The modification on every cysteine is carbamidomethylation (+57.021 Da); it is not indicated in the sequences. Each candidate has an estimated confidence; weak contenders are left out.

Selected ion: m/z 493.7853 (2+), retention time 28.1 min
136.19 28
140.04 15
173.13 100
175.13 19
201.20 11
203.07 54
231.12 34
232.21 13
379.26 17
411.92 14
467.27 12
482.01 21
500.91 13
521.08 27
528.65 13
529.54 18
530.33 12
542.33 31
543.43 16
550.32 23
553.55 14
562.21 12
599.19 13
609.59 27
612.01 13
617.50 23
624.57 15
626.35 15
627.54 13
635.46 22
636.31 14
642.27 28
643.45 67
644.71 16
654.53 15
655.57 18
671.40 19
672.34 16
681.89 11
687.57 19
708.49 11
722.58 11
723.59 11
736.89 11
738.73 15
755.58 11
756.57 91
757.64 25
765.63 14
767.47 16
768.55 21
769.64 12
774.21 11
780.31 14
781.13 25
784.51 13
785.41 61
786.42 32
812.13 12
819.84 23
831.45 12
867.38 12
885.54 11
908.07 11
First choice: TEINQLLR
Confidence: 0.99
Lower-ranked matches: none in contention
PTMs: none | Theoretical neutral mass: 985.5556 Da | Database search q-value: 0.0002
Labelled peaks:
136.19 28 unassigned
140.04 15 unassigned
173.13 100 unassigned
175.13 19 y1
201.20 11 unassigned
203.07 54 a2
231.12 34 b2
232.21 13 unassigned
379.26 17 unassigned
411.92 14 unassigned
467.27 12 unassigned
482.01 21 unassigned
500.91 13 unassigned
521.08 27 unassigned
528.65 13 unassigned
529.54 18 y4
530.33 12 unassigned
542.33 31 unassigned
543.43 16 unassigned
550.32 23 unassigned
553.55 14 unassigned
562.21 12 unassigned
599.19 13 unassigned
609.59 27 unassigned
612.01 13 unassigned
617.50 23 unassigned
624.57 15 unassigned
626.35 15 unassigned
627.54 13 unassigned
635.46 22 unassigned
636.31 14 unassigned
642.27 28 unassigned
643.45 67 y5
644.71 16 unassigned
654.53 15 unassigned
655.57 18 unassigned
671.40 19 unassigned
672.34 16 unassigned
681.89 11 unassigned
687.57 19 unassigned
708.49 11 unassigned
722.58 11 unassigned
723.59 11 unassigned
736.89 11 unassigned
738.73 15 unassigned
755.58 11 unassigned
756.57 91 y6
757.64 25 y6 iso1
765.63 14 unassigned
767.47 16 unassigned
768.55 21 unassigned
769.64 12 unassigned
774.21 11 unassigned
780.31 14 unassigned
781.13 25 unassigned
784.51 13 unassigned
785.41 61 unassigned
786.42 32 unassigned
812.13 12 unassigned
819.84 23 unassigned
831.45 12 unassigned
867.38 12 unassigned
885.54 11 y7
908.07 11 unassigned

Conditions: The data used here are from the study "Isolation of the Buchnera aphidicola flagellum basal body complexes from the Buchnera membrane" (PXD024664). The sample comes from Buchnera aphidicola str. APS (Acyrthosiphon pisum). Experimental condition: strain: APS (symbiont of Acyrthosiphon pisum); material: Buchnera cells isolated from pea aphids; host: Acyrthosiphon pisum line LSR1, 4th instar. Enzymatic digestion was performed using trypsin. Instrument = Orbitrap Fusion. Fragment m/z values are accurate only to about 0.5.